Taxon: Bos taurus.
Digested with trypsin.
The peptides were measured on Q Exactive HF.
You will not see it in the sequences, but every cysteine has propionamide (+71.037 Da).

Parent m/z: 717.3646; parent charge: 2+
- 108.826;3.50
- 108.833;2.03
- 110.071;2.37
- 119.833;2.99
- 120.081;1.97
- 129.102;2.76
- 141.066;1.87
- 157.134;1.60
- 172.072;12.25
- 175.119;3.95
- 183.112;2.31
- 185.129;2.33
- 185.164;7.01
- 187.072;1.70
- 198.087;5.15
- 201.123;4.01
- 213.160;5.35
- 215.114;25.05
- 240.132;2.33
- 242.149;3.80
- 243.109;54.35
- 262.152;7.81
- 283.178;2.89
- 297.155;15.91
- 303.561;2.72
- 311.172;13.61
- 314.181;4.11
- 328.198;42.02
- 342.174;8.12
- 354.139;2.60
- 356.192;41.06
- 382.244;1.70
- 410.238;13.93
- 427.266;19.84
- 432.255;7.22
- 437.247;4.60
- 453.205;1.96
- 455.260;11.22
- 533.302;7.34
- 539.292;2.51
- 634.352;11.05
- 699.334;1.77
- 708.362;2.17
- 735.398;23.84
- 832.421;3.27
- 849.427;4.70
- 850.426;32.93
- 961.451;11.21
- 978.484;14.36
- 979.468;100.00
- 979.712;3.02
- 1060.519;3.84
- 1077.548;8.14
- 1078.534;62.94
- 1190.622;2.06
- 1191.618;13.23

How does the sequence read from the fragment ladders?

For the precursor at m/z 717.3646 in charge state 2+, the neutral mass is 1432.715 Da.

In the y series, reading runs from the C-terminus and begins at water plus a proton (19.018):
y1 175.119: +156.101 = R
y2 262.152: +87.033 = S
y4 432.255: +170.103 = a gap (could be A + V, or G + L/I, in either order)
y5 533.302: +101.047 = T
y6 634.352: +101.050 = T
y7 735.398: +101.046 = T
y8 850.426: +115.028 = maybe D
y9 979.468: +129.042 = E
y10 1078.534: +99.066 = V
y11 1191.618: +113.084 = L/I
End of the y ladder to MH+: 242.10 = a gap (could be N + Q, in either order)

With a proton (1.007) as the starting point, the b ladder from the N-terminus reads:
b(n) 172.072: +171.065 = a gap (could be G + N, in either order)
b(n) 243.109: +71.037 = A
b(n) 356.192: +113.083 = L/I
b(n) 455.260: +99.068 = V
b(n) 699.334: +244.074 = a gap (could be D + E, or M(+15.99) + P, in either order)

Sequence with mass gaps: <171.065>ALVE<115.028>TTT<170.103>SR. Any L could be I.

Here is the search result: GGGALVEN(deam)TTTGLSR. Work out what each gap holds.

- GGG: calculated 171.064, observed 171.065
- N(deam): calculated 115.027, observed 115.028
- GL: calculated 170.106, observed 170.103
Peptide mass: 1432.716 Da (calculated).

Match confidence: 99%
Explained peaks: 175.119: y1, 262.152: y2, 432.255: y4, 533.302: y5, 634.352: y6, 735.398: y7, 850.426: y8, 979.468: y9, 1078.534: y10, 1191.618: y11, 172.072: b3, 243.109: b4, 356.192: b5, 455.260: b6, 699.334: b8, 832.421: y8-H2O, 961.451: y9-H2O, 1060.519: y10-H2O, 437.247: b6-H2O, 215.114: a4, 328.198: a5, 427.266: a6, 708.362: precursor-H2O++, 157.134: internal-AL-CO, 183.112: internal-LS-H2O, 185.129: internal-AL, 185.164: internal-LV-CO, 201.123: internal-LS, 213.160: internal-LV, 242.149: internal-GAL